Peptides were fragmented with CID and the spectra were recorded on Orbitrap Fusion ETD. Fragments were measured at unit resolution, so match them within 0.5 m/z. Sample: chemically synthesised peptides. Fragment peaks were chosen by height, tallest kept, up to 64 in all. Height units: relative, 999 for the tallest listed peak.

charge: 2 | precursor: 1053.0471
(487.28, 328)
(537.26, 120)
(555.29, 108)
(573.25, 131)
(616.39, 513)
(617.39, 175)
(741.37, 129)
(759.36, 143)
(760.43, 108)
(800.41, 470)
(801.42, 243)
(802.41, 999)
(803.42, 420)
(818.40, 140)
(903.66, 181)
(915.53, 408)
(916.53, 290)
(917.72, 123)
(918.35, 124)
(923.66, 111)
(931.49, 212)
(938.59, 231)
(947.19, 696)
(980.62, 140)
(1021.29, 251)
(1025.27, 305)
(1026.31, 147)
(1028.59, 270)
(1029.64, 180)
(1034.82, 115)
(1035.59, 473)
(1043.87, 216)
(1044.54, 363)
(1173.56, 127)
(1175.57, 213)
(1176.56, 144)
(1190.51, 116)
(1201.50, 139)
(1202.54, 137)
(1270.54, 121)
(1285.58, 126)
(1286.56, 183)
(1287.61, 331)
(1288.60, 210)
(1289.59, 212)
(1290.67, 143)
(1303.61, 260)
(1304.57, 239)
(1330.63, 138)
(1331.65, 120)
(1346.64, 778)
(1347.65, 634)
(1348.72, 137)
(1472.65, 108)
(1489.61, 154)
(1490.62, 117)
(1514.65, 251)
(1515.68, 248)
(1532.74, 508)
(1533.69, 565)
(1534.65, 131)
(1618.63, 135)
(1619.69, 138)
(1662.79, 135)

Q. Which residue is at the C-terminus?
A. K = lysine.

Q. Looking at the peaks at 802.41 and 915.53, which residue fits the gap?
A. Subtraction gives 113.12, which matches the residue mass of leucine or isoleucine (L/I) (113.08).

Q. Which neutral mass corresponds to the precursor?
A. The expression (m/z − 1.00728) × 2 evaluates to 2104.080 Da.

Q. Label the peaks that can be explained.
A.
- y5, 487.28
- y6 +E, 616.39
- y7 +W, 802.41
- y8 +L, 915.53
- y9 +L, 1028.59
- y10 +M[Oxidation], 1175.57
- y11 +N, 1289.59
- y12 +G, 1346.64
- y13 +W, 1532.74
- y16(2+) +GSE, 903.66
- y17(2+) +S, 947.19
- b6, 573.25
- b7 +W, 759.36
- b11, 1190.51
- b12 +L, 1303.61
- b13 +W, 1489.61
- b14 +E, 1618.63
- b6-H2O, 555.29
- b7-H2O, 741.37
- b11-NH3, 1173.56
- b12-H2O, 1285.58
- b12-NH3, 1286.56
- b13-NH3, 1472.65
- precursor-H2O(2+), 1043.87
- y6 13C, 617.39
- y7 13C, 803.42
- y8 13C, 916.53
- y9 13C, 1029.64
- y10 13C, 1176.56
- y11 13C, 1290.67
- b12 13C, 1304.57
- y12 13C, 1347.65
- b13 13C, 1490.62
- y13 13C, 1533.69
- b14 13C, 1619.69

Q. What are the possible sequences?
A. VLSGSEWGNM[Oxidation]LLWEGGLIK - high, 99%

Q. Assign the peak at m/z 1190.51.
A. Ion b11 is the peak at m/z 1190.51: the first 11 residues (VLSGSEWGNML), charge 1+.

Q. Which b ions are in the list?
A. b6, b7, b11, b12, b13 and b14.

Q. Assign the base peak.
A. m/z 802.41 corresponds to y7, i.e. the last 7 residues (WEGGLIK), charge 1+.

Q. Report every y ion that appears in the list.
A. y5, y6, y7, y8, y9, y10, y11, y12, y13, y16 and y17.